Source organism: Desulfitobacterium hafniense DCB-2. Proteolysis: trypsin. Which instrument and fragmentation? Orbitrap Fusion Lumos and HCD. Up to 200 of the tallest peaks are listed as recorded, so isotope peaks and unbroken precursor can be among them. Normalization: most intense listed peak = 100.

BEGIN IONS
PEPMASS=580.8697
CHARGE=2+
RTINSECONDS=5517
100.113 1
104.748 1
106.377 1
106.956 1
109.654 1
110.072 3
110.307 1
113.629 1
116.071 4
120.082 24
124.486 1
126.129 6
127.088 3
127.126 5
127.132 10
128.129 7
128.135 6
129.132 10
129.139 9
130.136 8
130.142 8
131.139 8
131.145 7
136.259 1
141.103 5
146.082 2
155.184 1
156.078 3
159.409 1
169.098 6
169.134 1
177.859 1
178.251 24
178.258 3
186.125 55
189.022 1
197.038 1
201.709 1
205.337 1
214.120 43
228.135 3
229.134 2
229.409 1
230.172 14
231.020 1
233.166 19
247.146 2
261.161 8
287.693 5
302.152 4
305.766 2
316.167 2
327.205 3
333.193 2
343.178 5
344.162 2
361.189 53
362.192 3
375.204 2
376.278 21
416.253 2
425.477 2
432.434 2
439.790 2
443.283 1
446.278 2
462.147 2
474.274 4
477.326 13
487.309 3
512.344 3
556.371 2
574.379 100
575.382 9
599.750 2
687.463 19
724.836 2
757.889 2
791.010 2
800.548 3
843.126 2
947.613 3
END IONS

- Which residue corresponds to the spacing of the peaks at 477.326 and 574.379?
  It works out to 97.053, which fits proline (P) (residue mass 97.053).

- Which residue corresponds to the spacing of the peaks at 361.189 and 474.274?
  The difference is 113.085, which corresponds to leucine or isoleucine (L/I), residue mass 113.084.

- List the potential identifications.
  NVFIIPTK[TMT6plex]
Reliability: very strong, 99%

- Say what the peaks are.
  376.278 y1 | 477.326 y2 | 574.379 y3 | 687.463 y4 | 800.548 y5 | 947.613 y6 | 214.120 b2 | 361.189 b3 | 474.274 b4 | 556.371 y3-H2O | 343.178 b3-H2O | 344.162 b3-NH3 | 186.125 a2 | 333.193 a3 | 446.278 a4 | 233.166 int. FI-CO | 247.146 int. VF | 261.161 int. FI | 120.082 immonium F | 230.172 intact tag | 126.129 reporter ion | 127.126 reporter ion | 127.132 reporter ion | 128.129 reporter ion | 128.135 reporter ion | 129.132 reporter ion | 129.139 reporter ion | 130.136 reporter ion | 130.142 reporter ion | 131.139 reporter ion | 131.145 reporter ion | 362.192 b3+i | 575.382 y3+i

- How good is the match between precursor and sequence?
  m/z calculated: 580.8657. Resulting error: +6.9 ppm.